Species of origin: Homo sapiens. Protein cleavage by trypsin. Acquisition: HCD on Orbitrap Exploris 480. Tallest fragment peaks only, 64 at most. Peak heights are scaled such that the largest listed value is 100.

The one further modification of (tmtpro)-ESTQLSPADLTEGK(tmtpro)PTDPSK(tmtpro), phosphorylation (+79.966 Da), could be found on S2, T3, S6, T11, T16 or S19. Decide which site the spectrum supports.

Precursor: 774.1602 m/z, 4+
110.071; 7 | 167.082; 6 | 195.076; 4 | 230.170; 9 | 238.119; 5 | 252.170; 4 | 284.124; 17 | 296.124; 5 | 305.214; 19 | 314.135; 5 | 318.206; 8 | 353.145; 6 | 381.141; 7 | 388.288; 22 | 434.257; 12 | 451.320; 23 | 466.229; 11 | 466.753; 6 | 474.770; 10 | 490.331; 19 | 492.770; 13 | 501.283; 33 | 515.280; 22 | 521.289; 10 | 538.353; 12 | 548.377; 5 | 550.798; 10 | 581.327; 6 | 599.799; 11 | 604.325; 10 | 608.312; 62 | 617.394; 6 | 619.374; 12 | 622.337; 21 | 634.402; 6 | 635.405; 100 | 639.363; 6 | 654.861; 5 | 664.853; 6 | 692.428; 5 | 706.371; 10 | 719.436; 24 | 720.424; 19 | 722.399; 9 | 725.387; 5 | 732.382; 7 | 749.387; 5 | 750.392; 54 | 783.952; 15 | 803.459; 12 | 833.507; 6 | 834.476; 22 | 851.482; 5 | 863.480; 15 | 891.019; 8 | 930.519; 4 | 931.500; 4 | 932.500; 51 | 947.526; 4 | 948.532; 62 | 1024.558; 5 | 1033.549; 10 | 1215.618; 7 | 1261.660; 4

b3 at 622.337, b4 at 750.392 and b5 at 863.480 can be matched with the modification on S6, but not with it on T3. The observation of b3 at 622.337, b4 at 750.392 and b5 at 863.480 is consistent with S6 and inconsistent with S2. S6, not T11, is consistent with y10++ at 834.476 and y11++ at 891.019. The site of modification is S6; the peptide is (tmtpro)-ESTQLS(ph)PADLTEGK(tmtpro)PTDPSK(tmtpro).

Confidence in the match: 0.99
Interpreted peaks: 284.124 is internal-PAD, 296.124 is internal-PTD-H2O, 305.214 is intact tag, 314.135 is internal-PTD, 318.206 is y3++, 434.257 is b1, 451.320 is y1, 474.770 is y6++, 490.331 is internal-GK(tmtpro), 521.289 is b2, 538.353 is y2, 604.325 is b3-H2O, 617.394 is y3-H2O, 619.374 is internal-EGK(tmtpro), 622.337 is b3, 635.405 is y3, 719.436 is y8++, 720.424 is internal-TEGK(tmtpro), 722.399 is a4, 732.382 is b4-H2O, 750.392 is b4, 783.952 is y9++, 834.476 is y10++, 851.482 is y5, 863.480 is b5, 891.019 is y11++, 930.519 is y6-H2O, 931.500 is y6-NH3, 932.500 is b6-H3PO4, 948.532 is y6, 1024.558 is b14-H3PO4++, 1215.618 is b9-H3PO4